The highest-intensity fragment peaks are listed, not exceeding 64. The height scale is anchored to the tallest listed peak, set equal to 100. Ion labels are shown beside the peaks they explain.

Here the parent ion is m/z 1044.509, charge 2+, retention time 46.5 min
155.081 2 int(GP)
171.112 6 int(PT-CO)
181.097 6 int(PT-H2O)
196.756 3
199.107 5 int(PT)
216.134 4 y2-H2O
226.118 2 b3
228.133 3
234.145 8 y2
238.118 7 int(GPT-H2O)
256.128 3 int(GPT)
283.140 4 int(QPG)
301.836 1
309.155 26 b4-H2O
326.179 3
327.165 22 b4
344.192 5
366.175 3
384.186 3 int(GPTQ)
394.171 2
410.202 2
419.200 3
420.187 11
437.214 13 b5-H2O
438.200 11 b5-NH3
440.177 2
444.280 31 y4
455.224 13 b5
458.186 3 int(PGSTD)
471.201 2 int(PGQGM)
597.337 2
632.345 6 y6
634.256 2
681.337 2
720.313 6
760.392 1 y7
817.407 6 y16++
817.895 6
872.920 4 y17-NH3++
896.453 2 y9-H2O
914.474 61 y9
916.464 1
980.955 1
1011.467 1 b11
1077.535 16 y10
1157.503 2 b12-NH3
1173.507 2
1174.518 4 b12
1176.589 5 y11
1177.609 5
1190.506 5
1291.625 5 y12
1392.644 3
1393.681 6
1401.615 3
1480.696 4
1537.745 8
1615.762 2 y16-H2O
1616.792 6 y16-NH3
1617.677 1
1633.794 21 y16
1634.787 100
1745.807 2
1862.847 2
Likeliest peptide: AGPTQPGSTDVYPGQGMPISK
Confidence in the match: 99%
Alternative assignments: none close
Modified residues: none
Elemental formula: C90H142N24O31S
Calculated mass: 2086.9994 Da
Explained intensity: 61%
Cleavages seen: 11 of 20
From protein: J domain-containing protein (SMACR_02583, A0A8S8ZZF1)
Order not fixed by the main ion series: A1-P3, P6-T9, P13-G14, G16-M17, P18-I19, S20-K21

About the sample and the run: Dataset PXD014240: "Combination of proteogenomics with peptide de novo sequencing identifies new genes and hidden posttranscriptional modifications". Organism(s): Sordaria macrospora. Sample conditions: strain: R19027 (wild type); genotype: wild type; genome: PRJNA391581; material: mycelium; time: 7 days; medium: BMM liquid medium; method: trypsin digestion, pH 8. The proteins underwent trypsin digestion.